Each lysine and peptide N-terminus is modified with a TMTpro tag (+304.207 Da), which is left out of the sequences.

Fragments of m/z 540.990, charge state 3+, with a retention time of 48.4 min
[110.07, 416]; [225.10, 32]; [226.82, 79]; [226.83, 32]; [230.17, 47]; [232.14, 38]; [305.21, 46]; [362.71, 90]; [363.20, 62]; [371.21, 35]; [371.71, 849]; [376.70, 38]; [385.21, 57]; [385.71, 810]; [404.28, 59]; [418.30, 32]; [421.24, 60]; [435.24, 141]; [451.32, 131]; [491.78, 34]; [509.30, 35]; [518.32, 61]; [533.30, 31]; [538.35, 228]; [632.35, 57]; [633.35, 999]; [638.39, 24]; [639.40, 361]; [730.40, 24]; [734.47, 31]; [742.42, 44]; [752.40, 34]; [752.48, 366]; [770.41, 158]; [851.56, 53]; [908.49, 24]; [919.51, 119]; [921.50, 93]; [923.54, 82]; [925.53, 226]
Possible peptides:
1. VNDHVLTSK (prob. 99%)
Modifications: only the fixed ones
Molecular formula: C59[13C]14H123N15[15N]4O21
Monoisotopic mass: 1619.9492 Da
Bonds covered: 8 of 8
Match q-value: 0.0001
Order not shown by the fragments: none
Fragment matches:
y1	451.32
y2	538.35
y3	639.40
y4	752.48
y5	851.56
b1	404.28
b2	518.32
b3	633.35
b4	770.41
b4^2	385.71
b5^2	435.24
b6^2	491.78
y4-H2O	734.47
b4-H2O	752.40
b4-H2O^2	376.70
b7-H2O^2	533.30
a4	742.42
imm. H	110.07
intact tag	305.21

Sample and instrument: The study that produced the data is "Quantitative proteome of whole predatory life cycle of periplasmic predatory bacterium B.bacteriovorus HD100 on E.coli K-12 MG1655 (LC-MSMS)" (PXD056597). Biological source: Bdellovibrio bacteriovorus HD100. Conditions of this sample: strain: HD100 and K-12 MG1655; material: cell pellet; genotype: wild type; medium: Ca/HEPES buffer. Digestion protease: trypsin. Analysis was carried out on Orbitrap Fusion Lumos.